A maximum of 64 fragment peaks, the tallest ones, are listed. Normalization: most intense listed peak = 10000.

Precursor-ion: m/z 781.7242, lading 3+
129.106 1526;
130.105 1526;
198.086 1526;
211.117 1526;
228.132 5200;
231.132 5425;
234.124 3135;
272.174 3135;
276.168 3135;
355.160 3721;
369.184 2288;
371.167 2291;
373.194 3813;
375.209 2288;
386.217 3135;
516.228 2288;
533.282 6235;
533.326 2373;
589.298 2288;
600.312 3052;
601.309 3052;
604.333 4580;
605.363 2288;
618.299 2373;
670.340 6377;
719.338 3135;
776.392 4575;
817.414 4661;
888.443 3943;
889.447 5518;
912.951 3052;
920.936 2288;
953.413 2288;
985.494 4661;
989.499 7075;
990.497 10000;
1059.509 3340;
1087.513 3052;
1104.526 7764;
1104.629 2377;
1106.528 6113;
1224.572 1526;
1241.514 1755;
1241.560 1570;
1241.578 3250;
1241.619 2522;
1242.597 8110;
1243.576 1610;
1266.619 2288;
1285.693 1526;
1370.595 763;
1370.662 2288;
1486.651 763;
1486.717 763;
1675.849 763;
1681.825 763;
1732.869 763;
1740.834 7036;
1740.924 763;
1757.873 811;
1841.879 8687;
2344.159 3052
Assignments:
mz,ion
272.174,y2 +PR
386.217,y3 +N
533.282,y4 +F
670.340,y5 +H
817.414,y6 +F
888.443,y7 +A
989.499,y8 +T
1104.526,y9 +D
1241.578,y10 +H
920.936,y16 2+
228.132,b2 +IN
375.209,b3 +F
369.184,y3-NH3
1087.513,y9-NH3
1224.572,y10-NH3
1106.528,y19-H2O 2+
Leading candidate: INFKTGPTDKHDTAFHFNPR, 0.99
Mods: none | Calculated monoisotopic mass: 2342.1556 Da | Mass error: -2.1 ppm | Share of listed intensity explained: 34% | Bonds covered: 12 of 19 | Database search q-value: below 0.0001 | Measured neutral mass: 2342.151 Da

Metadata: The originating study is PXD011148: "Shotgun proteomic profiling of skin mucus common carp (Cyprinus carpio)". The sample analysed here came from Cyprinus carpio. Sample details: material: skin mucus; treatment: Ichthyophthirius multifiliis exposure by cohabitation; time: 1 day post-exposure; group: exposed 1 day. The protease here was trypsin. The instrument was TripleTOF 5600.